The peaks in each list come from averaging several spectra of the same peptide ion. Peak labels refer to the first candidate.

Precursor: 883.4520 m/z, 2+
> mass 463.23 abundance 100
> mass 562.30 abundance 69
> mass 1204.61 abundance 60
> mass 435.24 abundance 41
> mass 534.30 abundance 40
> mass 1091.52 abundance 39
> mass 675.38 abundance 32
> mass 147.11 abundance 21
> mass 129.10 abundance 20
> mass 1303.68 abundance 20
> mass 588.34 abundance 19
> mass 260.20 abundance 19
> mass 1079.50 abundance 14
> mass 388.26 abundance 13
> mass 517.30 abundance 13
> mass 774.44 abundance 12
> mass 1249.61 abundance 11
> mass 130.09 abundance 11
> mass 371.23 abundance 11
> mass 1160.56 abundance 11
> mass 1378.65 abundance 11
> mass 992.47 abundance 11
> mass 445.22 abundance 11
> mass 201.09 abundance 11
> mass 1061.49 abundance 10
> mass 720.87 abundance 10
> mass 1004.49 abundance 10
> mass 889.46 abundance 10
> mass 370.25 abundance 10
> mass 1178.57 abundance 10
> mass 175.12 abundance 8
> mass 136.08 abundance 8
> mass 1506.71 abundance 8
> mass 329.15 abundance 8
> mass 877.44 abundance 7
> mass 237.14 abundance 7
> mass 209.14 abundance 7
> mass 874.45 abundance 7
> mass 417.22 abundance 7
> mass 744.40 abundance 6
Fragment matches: 147.11 [y1 +K], 260.20 [y2 +L], 388.26 [y3 +Q], 517.30 [y4 +E], 588.34 [y5 +A], 774.44 [y7 +SV], 889.46 [y8 +D], 1004.49 [y9 +D], 1091.52 [y10 +S], 1204.61 [y11 +L], 1303.68 [y12 +V], 720.87 [y13++ +H], 463.23 [b4], 562.30 [b5 +V], 675.38 [b6 +L], 877.44 [b8 +SD], 992.47 [b9 +D], 1079.50 [b10 +S], 1178.57 [b11 +V], 1249.61 [b12 +A], 1378.65 [b13 +E], 1506.71 [b14 +Q], 129.10 [y1-H2O], 130.09 [y1-NH3], 370.25 [y3-H2O], 371.23 [y3-NH3], 744.40 [b7-H2O], 1061.49 [b10-H2O], 1160.56 [b11-H2O], 435.24 [a4], 534.30 [a5], 874.45 [precursor-H2O++], 201.09 [int(AE)], 209.14 [int(HV-CO)], 237.14 [int(HV)], 329.15 [int(AEQ)]
Candidate peptides:
* Q[-17.0265]LTHVLSDDSVAEQLK (firm, 99%)
Modified residues: cyclisation to pyroglutamate on Q1; Molecular formula: C76H124N20O28; Calculated mass: 1764.8894 Da; Intensity explained: 96%; Organism: Escherichia coli; Order taken from the database: Q1-T3

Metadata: organism=Escherichia coli. The data were collected using HCD fragmentation.